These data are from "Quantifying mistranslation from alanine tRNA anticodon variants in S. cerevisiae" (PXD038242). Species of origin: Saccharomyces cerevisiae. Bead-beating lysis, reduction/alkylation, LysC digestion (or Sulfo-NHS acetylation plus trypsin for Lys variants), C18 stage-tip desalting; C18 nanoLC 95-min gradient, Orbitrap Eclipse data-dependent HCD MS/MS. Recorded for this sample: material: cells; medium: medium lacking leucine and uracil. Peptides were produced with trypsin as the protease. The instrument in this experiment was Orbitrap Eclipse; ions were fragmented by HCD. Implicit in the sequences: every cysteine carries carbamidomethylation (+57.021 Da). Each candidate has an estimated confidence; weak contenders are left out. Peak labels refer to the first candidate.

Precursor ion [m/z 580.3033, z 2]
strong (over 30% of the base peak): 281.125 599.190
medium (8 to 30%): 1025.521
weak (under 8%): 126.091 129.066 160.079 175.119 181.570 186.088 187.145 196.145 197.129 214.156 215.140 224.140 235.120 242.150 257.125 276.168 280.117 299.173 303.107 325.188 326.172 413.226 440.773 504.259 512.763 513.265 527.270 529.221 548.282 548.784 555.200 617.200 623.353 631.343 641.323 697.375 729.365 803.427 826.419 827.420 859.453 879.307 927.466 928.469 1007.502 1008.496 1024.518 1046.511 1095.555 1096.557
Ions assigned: 126.091 [imm. K(ac)-NH3], 175.119 [y1], 803.427 [y6], 1046.511 [y9]
Best match: LDGATK(+42.01)IEDR
Confidence: strong
PTMs: acetylation on K6; Monoisotopic mass: 1158.5881 Da; Error: +3.4 ppm; Intensity explained: 3%; Bonds covered: 3 of 9; Order taken from the database: D2-A4, T5-D9